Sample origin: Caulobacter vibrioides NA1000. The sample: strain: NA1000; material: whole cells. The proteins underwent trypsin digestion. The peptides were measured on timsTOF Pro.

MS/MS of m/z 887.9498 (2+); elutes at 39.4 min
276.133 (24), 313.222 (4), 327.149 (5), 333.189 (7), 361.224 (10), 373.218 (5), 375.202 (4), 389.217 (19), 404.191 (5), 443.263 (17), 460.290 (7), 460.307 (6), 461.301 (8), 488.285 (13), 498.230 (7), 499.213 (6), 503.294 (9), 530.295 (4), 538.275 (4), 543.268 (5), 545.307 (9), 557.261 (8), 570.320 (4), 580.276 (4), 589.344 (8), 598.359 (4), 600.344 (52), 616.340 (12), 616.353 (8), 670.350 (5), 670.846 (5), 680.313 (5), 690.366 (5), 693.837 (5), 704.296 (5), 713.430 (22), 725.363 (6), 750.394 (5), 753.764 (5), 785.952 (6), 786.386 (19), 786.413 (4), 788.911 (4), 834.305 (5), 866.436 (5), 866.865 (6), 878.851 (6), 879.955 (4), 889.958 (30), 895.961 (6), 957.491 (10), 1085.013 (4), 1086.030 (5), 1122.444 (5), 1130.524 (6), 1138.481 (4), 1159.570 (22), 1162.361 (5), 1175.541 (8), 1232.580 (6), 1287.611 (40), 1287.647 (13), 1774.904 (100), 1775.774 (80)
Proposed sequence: FGALVGASDEDLPGLASR
Probability: 99%
Also possible: n/a
Modifications: none | Precursor mass error: -2.6 ppm | Protein: Acetyltransferase domain protein (CCNA_01302, A0A0H3C680)
Peak assignments:
- b3, 276.13
- y3, 333.19
- a4, 361.22
- b4, 389.22
- a5, 460.29
- b5, 488.29
- y5, 503.29
- b6, 545.31
- y11^2+, 580.28
- y6, 600.34
- b7, 616.34
- y14^2+, 693.84
- y7, 713.43
- y15^2+, 750.39
- y9, 957.49
- y11, 1159.57
- b12, 1175.54
- y13, 1287.61